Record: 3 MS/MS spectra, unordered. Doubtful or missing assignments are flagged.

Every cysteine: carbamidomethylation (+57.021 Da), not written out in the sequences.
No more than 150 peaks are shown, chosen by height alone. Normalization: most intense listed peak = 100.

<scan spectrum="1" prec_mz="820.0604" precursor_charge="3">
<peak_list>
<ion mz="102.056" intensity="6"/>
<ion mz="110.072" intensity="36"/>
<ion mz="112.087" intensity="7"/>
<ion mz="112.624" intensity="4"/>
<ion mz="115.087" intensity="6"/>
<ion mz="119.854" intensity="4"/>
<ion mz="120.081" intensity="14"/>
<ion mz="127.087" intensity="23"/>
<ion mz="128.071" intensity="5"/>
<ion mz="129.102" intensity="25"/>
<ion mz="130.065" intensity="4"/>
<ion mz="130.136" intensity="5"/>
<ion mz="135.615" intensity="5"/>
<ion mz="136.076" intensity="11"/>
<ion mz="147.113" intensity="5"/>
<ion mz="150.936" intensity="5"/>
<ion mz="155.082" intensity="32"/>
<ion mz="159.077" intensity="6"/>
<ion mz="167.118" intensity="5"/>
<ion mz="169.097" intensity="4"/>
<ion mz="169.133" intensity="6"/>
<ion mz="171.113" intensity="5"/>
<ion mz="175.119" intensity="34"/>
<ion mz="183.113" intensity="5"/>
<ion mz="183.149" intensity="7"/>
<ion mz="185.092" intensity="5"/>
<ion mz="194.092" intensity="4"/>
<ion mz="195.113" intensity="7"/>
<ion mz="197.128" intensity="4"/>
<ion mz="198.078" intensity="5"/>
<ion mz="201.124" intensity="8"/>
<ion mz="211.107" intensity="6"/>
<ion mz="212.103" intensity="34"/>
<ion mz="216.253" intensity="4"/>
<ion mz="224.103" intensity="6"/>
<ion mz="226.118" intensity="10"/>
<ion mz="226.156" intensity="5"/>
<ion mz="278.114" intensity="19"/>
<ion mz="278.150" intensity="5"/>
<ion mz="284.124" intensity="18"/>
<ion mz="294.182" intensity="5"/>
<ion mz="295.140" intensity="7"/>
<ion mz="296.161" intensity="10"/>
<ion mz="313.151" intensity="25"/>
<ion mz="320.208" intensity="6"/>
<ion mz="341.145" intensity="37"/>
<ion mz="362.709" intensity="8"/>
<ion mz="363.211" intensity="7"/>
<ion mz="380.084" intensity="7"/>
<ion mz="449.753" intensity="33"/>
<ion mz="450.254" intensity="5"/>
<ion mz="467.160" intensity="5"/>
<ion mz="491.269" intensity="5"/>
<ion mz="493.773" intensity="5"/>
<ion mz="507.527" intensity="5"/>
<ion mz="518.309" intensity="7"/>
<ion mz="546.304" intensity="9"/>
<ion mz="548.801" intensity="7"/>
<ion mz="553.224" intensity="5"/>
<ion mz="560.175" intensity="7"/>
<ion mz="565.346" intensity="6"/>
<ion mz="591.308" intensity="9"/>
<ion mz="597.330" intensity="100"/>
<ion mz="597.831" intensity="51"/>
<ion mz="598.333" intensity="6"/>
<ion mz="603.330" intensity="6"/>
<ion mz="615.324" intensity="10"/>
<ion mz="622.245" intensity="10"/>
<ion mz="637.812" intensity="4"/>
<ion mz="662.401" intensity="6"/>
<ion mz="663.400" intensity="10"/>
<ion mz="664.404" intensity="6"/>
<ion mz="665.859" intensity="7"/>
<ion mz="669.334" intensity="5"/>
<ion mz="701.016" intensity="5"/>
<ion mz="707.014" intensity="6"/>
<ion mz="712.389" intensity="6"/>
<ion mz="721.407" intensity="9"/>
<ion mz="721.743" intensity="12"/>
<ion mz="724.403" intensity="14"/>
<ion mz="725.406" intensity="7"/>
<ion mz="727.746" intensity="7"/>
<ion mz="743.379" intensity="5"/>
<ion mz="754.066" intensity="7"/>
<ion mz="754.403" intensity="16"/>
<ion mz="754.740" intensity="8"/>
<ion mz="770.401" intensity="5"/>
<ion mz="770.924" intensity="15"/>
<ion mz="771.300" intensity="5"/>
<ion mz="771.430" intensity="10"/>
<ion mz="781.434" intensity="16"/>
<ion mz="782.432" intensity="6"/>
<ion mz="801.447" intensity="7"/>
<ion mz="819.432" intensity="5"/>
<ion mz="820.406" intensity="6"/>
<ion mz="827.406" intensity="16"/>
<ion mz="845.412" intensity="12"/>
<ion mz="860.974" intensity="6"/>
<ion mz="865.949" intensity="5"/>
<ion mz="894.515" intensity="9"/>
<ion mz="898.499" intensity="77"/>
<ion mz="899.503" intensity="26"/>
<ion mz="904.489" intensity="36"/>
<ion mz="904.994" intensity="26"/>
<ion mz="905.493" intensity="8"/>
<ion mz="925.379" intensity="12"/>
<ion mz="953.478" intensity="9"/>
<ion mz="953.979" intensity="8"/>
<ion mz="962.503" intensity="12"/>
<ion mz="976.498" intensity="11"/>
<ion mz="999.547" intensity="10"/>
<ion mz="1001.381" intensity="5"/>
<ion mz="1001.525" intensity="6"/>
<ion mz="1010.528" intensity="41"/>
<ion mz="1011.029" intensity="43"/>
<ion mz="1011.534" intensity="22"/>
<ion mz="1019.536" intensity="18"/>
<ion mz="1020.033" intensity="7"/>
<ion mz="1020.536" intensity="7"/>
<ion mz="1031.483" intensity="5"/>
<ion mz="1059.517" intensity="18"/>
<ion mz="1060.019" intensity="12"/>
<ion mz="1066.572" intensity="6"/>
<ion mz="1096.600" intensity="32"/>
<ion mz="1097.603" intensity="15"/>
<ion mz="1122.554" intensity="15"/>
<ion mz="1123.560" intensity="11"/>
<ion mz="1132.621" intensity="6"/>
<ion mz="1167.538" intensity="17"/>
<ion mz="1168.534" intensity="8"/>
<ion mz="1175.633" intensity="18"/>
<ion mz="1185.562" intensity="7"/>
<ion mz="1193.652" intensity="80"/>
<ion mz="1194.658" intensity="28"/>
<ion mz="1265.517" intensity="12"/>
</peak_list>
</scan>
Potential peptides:
* GPGEPDSPT[Phospho]PLHPPTPPILSTDR [70%]
* GPGEPDS[Phospho]PTPLHPPTPPILSTDR [25%]
Taxon: Homo sapiens
Fragment assignments, assuming the first: 102.056 is imm. E, 110.072 is imm. H, 112.087 is imm. R-NH3, 127.087 is a2, 155.082 is b2, 167.118 is internal PP-CO, 175.119 is y1, 183.113 is internal LS-H2O, 185.092 is internal SP, 194.092 is b3-H2O, 195.113 is internal PP, 201.124 is internal LS, 212.103 is b3, 284.124 is internal PGE, 296.161 is y5(2+), 313.151 is a4, 341.145 is b4, 449.753 is y8(2+), 450.254 is y8(2+) iso1, 491.269 is y9-H2O(2+), 548.801 is y10(2+), 553.224 is b6, 591.308 is y5, 597.330 is y11(2+), 597.831 is y11(2+) iso1, 598.333 is y11(2+) iso2, 622.245 is b7-H2O, 665.859 is y12(2+), 770.924 is y14(2+), 771.430 is y14(2+) iso1, 801.447 is y7, 860.974 is y16-H3PO4(2+), 898.499 is y8, 899.503 is y8 iso1, 904.489 is y17-H3PO4(2+), 904.994 is y17-H3PO4(2+) iso1, 905.493 is y17-H3PO4(2+) iso2, 953.478 is y17(2+), 953.979 is y17(2+) iso1, 999.547 is y9, 1010.528 is y19-H3PO4(2+), 1011.029 is y19-H3PO4(2+) iso1, 1011.534 is y19-H3PO4(2+) iso2, 1059.517 is y19(2+), 1060.019 is y19(2+) iso1, 1096.600 is y10, 1097.603 is y10 iso1, 1167.538 is b12-H3PO4, 1168.534 is b12-H3PO4 iso1, 1175.633 is y11-H2O, 1193.652 is y11, 1194.658 is y11 iso1, 1265.517 is b12

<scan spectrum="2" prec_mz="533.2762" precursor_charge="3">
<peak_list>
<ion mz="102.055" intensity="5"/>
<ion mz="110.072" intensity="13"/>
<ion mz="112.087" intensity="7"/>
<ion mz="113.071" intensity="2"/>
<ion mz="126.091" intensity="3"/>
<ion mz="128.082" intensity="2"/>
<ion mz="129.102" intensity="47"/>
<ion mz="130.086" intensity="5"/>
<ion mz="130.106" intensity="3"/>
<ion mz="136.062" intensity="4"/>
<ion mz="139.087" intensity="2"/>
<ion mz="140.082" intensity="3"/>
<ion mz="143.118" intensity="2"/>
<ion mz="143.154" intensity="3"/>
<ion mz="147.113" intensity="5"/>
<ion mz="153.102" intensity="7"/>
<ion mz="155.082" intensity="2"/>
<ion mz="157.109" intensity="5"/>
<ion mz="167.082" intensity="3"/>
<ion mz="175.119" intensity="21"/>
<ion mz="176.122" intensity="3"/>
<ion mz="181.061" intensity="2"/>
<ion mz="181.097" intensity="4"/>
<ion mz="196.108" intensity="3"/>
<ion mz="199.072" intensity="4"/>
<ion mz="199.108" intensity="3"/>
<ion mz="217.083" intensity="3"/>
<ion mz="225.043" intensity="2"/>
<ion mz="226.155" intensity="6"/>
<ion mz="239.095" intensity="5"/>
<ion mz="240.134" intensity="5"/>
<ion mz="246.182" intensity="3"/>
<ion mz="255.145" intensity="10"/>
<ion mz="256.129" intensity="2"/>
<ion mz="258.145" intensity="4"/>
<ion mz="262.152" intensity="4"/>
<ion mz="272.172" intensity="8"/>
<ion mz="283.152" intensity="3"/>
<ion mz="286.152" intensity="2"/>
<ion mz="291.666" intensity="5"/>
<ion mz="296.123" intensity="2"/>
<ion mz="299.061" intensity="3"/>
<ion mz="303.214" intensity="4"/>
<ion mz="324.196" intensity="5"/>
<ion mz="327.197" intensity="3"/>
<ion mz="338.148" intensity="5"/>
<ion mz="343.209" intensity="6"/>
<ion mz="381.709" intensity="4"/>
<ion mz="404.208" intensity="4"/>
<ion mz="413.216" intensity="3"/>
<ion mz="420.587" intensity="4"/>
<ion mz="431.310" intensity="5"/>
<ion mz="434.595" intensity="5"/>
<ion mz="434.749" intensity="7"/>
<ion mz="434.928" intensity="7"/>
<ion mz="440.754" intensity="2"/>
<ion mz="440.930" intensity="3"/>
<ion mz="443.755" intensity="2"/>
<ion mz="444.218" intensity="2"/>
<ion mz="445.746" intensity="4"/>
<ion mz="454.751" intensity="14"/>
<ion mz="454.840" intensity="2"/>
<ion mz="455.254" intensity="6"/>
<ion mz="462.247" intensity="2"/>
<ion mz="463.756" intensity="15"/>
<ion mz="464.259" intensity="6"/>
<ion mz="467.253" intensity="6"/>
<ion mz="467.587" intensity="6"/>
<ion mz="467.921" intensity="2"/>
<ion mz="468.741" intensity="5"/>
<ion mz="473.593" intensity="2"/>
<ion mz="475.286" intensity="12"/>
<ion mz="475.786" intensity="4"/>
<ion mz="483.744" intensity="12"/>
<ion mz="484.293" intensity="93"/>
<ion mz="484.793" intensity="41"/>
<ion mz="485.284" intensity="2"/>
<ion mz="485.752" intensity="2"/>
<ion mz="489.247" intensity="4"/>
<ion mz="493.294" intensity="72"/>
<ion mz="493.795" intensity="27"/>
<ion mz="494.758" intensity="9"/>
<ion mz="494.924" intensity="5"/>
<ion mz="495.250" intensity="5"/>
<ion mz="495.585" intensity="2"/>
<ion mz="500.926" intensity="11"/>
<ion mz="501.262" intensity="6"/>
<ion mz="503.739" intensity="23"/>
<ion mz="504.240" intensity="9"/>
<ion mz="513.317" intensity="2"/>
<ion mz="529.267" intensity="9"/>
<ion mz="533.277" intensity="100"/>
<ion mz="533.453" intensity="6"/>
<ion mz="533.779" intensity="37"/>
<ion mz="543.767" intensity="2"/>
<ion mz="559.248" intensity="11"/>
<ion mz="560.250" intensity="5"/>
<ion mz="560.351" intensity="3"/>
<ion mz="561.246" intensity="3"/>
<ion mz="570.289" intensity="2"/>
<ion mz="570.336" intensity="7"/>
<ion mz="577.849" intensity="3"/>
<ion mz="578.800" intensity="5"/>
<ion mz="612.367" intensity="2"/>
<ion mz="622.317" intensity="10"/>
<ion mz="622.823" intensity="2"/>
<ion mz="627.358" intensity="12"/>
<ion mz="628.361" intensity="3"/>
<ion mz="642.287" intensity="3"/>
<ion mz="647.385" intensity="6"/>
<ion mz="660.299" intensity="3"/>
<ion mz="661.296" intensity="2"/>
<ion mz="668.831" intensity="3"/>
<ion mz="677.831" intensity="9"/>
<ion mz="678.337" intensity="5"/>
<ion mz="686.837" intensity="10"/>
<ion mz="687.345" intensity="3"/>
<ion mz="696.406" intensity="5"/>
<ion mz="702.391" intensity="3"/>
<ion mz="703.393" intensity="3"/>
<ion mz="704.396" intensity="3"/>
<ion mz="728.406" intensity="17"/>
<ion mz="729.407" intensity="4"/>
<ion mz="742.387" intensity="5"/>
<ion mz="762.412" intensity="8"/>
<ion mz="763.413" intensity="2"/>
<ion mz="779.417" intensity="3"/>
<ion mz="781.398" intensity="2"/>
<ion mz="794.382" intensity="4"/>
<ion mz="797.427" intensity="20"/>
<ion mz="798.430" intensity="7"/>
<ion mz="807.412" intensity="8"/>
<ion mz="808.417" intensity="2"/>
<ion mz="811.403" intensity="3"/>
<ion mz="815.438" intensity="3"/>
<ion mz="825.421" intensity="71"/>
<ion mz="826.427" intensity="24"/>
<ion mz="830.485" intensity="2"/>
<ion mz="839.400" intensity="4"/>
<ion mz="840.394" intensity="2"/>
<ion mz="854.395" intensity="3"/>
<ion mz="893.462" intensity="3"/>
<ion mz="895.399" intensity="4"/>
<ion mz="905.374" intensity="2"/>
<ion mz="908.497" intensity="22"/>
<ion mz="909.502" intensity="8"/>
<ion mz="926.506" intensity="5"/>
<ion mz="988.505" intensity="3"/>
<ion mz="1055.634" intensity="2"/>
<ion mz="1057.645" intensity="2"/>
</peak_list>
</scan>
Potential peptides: unknown

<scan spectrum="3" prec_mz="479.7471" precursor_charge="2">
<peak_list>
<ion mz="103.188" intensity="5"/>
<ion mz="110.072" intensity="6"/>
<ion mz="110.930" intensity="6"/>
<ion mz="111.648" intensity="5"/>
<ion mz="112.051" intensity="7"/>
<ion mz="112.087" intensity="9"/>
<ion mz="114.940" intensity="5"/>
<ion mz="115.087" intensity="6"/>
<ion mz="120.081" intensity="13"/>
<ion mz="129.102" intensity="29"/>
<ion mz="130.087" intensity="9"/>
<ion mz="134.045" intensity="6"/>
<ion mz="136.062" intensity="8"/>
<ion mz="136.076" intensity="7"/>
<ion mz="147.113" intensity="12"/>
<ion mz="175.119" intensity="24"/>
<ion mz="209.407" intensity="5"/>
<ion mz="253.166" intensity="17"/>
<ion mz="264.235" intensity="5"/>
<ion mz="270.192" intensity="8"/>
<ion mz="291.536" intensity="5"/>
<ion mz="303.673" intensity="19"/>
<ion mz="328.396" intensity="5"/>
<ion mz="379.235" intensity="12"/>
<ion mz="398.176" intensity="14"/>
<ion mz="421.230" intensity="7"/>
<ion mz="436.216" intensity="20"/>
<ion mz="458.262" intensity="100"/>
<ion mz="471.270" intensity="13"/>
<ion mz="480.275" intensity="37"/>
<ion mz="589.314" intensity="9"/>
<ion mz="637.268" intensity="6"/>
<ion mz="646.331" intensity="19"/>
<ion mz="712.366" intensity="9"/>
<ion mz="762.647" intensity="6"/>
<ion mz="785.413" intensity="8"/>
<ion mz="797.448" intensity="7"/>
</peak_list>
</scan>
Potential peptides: unidentified

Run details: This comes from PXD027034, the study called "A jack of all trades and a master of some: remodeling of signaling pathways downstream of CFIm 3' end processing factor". This one is from Homo sapiens. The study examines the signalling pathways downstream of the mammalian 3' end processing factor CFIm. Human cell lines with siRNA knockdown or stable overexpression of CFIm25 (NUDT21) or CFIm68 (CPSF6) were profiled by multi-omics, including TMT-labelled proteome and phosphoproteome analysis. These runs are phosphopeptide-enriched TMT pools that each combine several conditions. Data acquired on Q Exactive HF.